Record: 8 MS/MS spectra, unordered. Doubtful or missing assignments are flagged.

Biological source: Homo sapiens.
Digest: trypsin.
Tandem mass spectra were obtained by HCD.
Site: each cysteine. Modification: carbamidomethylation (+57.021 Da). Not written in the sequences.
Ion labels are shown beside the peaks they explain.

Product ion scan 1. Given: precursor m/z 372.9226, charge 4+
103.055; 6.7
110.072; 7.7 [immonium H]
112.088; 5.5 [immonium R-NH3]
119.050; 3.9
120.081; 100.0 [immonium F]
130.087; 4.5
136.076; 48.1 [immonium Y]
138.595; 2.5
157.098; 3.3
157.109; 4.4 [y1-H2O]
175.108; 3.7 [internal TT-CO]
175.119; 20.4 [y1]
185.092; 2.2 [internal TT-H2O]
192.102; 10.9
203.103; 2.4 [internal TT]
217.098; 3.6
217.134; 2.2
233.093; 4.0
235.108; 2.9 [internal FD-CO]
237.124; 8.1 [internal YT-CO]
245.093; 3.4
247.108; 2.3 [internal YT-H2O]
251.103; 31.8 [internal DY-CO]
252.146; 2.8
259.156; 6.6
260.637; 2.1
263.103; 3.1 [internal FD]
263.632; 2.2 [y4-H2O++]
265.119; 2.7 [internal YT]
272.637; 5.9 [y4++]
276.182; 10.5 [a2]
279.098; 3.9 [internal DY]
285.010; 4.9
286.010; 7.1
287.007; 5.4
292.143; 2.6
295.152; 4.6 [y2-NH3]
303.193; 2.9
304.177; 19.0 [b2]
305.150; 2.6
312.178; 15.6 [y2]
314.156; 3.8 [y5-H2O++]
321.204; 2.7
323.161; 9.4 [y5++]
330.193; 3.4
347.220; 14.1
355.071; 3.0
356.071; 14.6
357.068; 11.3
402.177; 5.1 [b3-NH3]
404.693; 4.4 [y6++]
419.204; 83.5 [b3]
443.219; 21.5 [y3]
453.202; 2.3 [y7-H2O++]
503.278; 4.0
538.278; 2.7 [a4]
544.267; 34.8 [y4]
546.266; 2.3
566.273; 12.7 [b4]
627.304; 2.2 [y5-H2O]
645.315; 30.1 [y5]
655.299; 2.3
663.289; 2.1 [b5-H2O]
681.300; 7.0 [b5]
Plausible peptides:
#1 RFDFDYTTMHR (confidence 99%)

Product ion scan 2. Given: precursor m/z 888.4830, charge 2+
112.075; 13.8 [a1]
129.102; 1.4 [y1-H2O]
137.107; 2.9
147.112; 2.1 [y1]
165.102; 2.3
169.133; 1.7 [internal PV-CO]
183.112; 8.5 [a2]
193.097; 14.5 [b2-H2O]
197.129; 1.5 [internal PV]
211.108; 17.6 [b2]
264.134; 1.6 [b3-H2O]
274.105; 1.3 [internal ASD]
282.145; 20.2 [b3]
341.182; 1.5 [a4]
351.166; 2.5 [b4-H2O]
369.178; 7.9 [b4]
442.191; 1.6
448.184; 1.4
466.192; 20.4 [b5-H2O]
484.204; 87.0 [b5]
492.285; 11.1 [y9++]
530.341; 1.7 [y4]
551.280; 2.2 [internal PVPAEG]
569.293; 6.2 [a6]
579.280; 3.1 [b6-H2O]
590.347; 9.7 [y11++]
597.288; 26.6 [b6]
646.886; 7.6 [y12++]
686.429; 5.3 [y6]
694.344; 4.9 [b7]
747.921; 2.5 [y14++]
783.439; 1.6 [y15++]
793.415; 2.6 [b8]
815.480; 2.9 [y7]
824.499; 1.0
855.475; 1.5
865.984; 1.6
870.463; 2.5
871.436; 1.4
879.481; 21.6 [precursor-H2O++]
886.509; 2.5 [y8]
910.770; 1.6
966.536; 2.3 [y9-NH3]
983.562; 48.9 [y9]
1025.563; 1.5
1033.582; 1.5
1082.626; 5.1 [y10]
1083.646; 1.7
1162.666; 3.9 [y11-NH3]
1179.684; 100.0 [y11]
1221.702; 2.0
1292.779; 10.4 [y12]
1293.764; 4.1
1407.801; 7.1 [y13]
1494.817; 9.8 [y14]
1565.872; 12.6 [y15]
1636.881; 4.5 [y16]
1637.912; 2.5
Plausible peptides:
#1 (ac)-PAASDLPVPAEGVRNIK (confidence 99%)

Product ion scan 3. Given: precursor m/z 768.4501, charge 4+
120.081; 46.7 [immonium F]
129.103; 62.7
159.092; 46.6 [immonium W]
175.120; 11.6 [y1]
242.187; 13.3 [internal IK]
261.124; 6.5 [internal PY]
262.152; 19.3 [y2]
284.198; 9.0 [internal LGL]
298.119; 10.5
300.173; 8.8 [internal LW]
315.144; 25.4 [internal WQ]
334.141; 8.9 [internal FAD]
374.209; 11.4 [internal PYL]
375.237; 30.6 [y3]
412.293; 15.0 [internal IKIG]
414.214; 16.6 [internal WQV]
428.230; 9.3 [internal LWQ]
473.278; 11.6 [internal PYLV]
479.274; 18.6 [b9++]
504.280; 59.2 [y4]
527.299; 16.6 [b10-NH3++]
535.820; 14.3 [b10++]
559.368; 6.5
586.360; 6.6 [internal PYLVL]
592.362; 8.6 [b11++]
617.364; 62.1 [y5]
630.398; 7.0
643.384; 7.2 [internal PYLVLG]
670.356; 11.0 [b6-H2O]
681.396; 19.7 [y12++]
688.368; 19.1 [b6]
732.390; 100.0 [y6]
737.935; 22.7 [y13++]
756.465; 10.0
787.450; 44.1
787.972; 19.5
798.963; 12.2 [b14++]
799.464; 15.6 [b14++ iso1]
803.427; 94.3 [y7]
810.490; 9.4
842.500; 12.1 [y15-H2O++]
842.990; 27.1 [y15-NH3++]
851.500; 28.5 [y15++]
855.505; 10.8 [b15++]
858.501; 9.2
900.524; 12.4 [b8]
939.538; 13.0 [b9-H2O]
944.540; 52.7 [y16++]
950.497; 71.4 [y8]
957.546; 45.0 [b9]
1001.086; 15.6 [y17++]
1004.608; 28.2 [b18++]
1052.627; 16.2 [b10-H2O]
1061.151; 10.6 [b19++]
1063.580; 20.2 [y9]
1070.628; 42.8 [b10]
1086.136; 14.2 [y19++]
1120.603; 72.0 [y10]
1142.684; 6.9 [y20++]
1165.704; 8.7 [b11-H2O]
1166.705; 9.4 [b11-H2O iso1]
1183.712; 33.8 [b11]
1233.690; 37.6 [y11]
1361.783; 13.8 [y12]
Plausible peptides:
#1 EGKPYLVLGLLWQVIKIGLFADIELSR (confidence 99%)

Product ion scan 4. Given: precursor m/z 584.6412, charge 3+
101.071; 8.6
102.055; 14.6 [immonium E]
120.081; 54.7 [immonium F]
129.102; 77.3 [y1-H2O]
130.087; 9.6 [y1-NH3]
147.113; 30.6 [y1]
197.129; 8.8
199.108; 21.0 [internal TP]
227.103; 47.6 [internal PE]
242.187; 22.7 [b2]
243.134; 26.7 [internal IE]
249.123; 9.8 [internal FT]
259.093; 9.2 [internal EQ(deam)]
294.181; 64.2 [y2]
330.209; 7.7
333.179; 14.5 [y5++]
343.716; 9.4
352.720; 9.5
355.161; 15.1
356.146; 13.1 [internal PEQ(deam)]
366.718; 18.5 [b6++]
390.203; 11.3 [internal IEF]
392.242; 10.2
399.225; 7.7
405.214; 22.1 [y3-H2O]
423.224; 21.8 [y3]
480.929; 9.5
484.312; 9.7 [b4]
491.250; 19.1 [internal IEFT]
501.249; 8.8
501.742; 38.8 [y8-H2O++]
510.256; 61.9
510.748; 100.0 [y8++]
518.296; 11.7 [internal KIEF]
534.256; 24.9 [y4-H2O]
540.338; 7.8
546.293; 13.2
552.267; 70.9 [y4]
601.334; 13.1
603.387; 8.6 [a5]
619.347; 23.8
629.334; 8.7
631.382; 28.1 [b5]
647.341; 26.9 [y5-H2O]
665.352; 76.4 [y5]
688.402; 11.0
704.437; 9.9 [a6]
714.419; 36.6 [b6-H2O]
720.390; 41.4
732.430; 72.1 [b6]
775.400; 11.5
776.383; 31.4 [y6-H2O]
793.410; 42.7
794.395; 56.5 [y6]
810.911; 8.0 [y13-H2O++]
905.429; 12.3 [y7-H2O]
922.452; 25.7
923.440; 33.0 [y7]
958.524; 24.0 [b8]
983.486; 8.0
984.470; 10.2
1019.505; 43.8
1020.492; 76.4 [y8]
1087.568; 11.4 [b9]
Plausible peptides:
#1 IKIEFTPEQ(deam)IEEFK (confidence 95%)

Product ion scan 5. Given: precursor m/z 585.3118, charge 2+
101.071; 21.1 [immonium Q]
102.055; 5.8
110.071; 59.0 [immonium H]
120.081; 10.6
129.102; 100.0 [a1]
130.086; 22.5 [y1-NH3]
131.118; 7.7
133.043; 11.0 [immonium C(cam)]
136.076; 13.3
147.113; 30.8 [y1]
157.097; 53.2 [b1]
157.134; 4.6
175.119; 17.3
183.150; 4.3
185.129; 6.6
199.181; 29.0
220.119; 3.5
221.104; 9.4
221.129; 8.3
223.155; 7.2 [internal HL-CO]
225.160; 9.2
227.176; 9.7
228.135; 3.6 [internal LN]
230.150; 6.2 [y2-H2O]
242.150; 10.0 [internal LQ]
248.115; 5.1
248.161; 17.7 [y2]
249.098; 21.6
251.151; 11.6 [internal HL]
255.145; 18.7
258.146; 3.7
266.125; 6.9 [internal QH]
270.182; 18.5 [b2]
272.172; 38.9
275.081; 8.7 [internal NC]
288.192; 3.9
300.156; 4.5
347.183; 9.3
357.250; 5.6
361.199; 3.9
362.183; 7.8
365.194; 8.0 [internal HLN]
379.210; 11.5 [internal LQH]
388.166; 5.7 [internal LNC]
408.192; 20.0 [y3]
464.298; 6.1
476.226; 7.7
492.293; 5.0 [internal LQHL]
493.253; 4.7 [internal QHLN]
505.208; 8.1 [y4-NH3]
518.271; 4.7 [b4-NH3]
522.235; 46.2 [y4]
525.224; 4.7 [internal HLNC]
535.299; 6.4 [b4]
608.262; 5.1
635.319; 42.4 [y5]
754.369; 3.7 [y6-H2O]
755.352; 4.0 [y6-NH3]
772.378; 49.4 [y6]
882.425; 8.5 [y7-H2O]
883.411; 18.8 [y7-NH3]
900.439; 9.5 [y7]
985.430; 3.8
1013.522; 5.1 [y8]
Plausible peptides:
#1 (carb)-LLQHLNCTK (confidence 99%)

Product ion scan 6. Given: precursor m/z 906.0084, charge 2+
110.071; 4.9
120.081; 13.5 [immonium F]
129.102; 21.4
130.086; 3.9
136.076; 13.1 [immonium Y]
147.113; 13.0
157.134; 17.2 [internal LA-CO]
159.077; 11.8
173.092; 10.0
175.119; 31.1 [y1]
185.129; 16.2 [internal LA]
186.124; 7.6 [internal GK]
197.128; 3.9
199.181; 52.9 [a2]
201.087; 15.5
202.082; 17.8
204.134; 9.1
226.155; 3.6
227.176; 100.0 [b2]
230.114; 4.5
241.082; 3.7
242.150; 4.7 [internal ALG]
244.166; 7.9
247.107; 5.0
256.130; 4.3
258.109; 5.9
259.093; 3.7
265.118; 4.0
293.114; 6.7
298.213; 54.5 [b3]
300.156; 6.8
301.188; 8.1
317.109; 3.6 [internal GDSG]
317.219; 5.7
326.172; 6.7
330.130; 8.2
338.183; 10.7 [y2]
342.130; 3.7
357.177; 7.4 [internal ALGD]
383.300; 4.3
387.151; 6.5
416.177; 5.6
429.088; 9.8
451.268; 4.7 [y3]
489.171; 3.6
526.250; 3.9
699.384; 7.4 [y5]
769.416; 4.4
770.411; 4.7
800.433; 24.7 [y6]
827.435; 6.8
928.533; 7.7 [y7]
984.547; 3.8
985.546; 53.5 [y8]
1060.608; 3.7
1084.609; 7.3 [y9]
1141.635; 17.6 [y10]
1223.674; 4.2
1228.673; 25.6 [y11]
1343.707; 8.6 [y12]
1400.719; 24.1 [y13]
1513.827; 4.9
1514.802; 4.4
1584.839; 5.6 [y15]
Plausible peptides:
#1 LLALGDSGVGKTTFLYR (confidence 99%)

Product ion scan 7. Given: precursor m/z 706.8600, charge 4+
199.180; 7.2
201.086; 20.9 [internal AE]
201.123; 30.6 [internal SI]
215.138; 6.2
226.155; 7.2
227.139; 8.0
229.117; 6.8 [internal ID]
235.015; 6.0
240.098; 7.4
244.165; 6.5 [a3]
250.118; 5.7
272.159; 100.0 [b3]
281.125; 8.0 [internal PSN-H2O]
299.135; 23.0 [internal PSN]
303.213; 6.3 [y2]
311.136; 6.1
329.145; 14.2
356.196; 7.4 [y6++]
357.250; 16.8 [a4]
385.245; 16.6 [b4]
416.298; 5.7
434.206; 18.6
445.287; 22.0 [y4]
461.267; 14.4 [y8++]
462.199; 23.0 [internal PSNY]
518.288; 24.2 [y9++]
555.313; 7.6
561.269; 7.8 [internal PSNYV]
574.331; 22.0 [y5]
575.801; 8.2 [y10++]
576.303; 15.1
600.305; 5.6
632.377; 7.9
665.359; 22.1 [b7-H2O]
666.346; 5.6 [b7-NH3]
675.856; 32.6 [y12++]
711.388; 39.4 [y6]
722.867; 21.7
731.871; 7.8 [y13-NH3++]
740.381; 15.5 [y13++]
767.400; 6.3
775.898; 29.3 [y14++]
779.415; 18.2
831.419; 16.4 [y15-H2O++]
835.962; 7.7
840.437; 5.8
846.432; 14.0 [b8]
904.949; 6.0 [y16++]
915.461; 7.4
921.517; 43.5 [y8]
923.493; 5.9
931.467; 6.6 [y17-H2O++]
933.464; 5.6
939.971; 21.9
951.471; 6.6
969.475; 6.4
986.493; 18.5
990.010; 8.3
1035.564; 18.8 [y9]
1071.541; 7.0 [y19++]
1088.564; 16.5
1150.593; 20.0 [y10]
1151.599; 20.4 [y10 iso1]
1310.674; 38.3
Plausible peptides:
#1 TGLIPSNYVAEQ(deam)AESIDNPLHEAAKR (confidence 55%)
#2 TGLIPSNYVAEQAESIDNPLHEAAKR with an M+1 precursor (confidence 40%)
The 1 Da shift has two readings: isotope or deamidation.

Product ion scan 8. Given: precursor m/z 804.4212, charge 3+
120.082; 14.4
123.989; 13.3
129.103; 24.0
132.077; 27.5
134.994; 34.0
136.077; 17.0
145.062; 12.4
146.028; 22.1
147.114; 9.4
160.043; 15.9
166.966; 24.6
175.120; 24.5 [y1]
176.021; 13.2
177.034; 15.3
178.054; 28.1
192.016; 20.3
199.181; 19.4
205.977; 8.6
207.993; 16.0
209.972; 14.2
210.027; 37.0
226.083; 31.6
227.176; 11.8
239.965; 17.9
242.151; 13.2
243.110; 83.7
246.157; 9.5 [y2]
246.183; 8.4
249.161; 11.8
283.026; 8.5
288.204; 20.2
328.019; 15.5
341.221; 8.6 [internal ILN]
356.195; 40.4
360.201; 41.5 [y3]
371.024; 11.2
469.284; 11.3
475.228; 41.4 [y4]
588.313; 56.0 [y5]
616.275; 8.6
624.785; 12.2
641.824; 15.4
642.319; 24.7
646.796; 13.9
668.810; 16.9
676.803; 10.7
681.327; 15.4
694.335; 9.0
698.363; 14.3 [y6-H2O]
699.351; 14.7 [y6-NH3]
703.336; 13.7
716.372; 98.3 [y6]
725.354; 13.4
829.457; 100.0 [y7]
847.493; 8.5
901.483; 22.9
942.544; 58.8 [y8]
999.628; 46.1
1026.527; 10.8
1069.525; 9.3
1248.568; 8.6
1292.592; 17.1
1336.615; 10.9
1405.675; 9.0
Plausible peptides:
#1 (carb)-NQILNLTTDN(deam)ANILLQIDNAR (confidence 20%)
#2 (carb)-N(deam)QILNLTTDNANILLQIDNAR (confidence 20%)
#3 (carb)-NQILN(deam)LTTDNANILLQIDNAR (confidence 20%)
#4 (carb)-NQ(deam)ILNLTTDNANILLQIDNAR (confidence 15%)
The peaks do not settle the modification site.